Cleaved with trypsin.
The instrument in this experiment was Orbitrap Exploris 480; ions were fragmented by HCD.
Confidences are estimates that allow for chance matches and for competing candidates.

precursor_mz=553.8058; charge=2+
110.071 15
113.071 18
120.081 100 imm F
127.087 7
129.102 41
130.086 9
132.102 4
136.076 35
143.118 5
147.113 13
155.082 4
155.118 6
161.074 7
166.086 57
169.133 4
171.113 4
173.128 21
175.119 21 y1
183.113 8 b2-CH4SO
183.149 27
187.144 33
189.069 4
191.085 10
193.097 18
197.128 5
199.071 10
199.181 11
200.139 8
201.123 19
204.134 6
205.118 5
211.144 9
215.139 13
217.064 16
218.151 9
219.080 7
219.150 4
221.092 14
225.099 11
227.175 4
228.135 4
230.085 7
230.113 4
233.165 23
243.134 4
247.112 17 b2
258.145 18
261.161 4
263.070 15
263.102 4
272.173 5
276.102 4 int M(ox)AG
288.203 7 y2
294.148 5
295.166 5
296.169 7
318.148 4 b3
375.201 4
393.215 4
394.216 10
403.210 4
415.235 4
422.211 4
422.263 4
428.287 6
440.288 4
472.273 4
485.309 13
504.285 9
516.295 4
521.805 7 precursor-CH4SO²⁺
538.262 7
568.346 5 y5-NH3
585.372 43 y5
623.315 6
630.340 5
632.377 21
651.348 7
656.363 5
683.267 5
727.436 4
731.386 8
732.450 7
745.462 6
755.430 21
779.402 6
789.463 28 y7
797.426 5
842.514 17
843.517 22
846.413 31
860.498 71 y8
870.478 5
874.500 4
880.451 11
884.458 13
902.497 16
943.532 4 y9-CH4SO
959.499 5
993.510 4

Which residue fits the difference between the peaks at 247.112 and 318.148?
Taking the difference yields 71.036, in agreement with alanine (A), residue mass 71.037.

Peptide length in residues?
Peptide length = 10 residues.

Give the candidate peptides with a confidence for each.
- VM(ox)AGFPVTIR (very high, 99%)
Probably mixed in: M(ox)DPIFGPIAK (2+, m/z 552.79): y1 (147.113); y2 (218.151); b2 (263.070); y4 (428.287); y5 (485.309); y6 (632.377); y7 (745.462); y8 (842.514)